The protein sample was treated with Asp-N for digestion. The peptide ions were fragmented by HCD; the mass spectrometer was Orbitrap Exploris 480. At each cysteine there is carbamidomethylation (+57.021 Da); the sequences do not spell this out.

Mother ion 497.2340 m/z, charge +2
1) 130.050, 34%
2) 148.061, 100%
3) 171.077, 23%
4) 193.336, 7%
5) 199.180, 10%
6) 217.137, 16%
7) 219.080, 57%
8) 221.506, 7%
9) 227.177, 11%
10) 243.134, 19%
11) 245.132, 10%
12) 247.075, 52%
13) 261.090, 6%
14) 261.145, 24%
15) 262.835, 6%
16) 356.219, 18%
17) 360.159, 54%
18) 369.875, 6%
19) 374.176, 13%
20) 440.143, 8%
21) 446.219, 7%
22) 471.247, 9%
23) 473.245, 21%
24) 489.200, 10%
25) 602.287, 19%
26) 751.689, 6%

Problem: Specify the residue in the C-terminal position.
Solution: Glutamate [E].

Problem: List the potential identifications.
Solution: {"DMLLEMLE": "99%"}

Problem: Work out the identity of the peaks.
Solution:
* 148.06 = y(1)
* 219.08 = a(2)
* 360.16 = b(3)
* 247.08 = b(2)
* 130.05 = y(1)-H2O
* 261.15 = y(2)
* 473.25 = b(4)
* 243.13 = y(2)-H2O
* 602.29 = b(5)
* 356.22 = int LLE
* 217.14 = int ML-CO
* 374.18 = y(3)-H2O
* 227.18 = int LL
* 199.18 = int LL-CO
* 245.13 = int ML
* 261.09 = int EM

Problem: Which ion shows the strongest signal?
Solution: The m/z 148.061 peak is y(1), meaning the last residue (E), charge 1+.